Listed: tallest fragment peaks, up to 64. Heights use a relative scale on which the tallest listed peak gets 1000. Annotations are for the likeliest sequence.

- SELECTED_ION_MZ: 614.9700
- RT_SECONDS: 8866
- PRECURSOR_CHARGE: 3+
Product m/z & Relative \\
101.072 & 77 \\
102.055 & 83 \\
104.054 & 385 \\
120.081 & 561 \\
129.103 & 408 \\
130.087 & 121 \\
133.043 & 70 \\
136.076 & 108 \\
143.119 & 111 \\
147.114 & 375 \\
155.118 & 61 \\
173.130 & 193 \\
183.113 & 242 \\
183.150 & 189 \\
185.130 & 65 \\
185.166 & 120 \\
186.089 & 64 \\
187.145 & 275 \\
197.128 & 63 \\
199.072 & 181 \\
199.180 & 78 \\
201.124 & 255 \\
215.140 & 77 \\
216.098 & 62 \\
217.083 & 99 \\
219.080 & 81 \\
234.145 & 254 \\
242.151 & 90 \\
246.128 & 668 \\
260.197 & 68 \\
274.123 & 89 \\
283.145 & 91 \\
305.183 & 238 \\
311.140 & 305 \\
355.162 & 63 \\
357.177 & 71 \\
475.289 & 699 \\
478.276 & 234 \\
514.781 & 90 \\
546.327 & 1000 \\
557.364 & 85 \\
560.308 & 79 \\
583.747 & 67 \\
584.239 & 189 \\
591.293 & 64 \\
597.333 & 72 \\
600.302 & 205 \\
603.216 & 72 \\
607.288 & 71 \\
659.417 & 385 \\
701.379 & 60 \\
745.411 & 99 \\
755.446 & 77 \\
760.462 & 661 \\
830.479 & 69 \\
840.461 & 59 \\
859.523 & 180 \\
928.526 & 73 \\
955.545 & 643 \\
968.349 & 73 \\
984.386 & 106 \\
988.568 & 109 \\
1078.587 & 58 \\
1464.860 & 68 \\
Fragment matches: 102.06 immonium E; 104.05 immonium M; 120.08 immonium F; 129.10 y1-H2O; 130.09 y1-NH3; 147.11 y1; 185.13 int LA; 187.15 int TL-CO; 197.13 int TL-H2O; 199.07 int SE-H2O; 201.12 y4-NH3 2+; 215.14 int TL; 217.08 int SE; 219.08 b2; 234.15 y2; 242.15 int LAG; 305.18 y3; 475.29 y5; 546.33 y6; 603.22 b6-H2O; 659.42 y7; 760.46 y8; 859.52 y9; 984.39 b9; 988.57 y10
Peptide matches:
1. MSSNSNFSEVTLAGLASK | 99%
Chemical formula: C77H127N21O29S
Matched intensity: 57%
Cleavages seen: 10 of 17
Organism: Homo sapiens
Measured neutral mass: 1841.888 Da

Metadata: Sample origin: Homo sapiens. Sample conditions: material: colorectal tissue, microdissected cells (FFPE); clinical group: adenoma. The proteins underwent trypsin digestion. Note that fragmentation was by HCD.